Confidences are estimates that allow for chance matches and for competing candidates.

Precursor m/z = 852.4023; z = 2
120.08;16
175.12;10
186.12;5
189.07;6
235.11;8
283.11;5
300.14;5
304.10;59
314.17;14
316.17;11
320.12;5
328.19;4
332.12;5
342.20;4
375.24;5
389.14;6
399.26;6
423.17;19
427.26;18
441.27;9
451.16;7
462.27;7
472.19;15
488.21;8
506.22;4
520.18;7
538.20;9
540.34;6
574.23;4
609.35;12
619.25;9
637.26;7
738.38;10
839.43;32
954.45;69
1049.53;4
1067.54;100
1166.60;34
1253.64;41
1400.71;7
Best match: MGDFSVIDTEFSSIR 0.99
Matched intensity: 78% | Bond coverage: 11 of 14 | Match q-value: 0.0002 | Order taken from the database: M1-G2, E10-F11, S13-I14
Fragment ions: 120.08 F immonium | 175.12 y1 | 189.07 b2 | 235.11 int(FS) | 304.10 b3 | 320.12 int(GDF) | 328.19 int(VID) | 375.24 y3 | 423.17 a4 | 451.16 b4 | 462.27 y4 | 520.18 b5-H2O | 538.20 b5 | 619.25 b6-H2O | 637.26 b6 | 738.38 y6 | 839.43 y7 | 954.45 y8 | 1049.53 y9-H2O | 1067.54 y9 | 1166.60 y10 | 1253.64 y11 | 1400.71 y12

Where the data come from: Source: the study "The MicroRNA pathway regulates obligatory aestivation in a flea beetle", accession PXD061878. Species of origin: Psylliodes chrysocephalus. The sample: material: whole body, adult females (pool of 4). Enzyme used for proteolysis: trypsin. How were the spectra acquired? On Q Exactive, using HCD.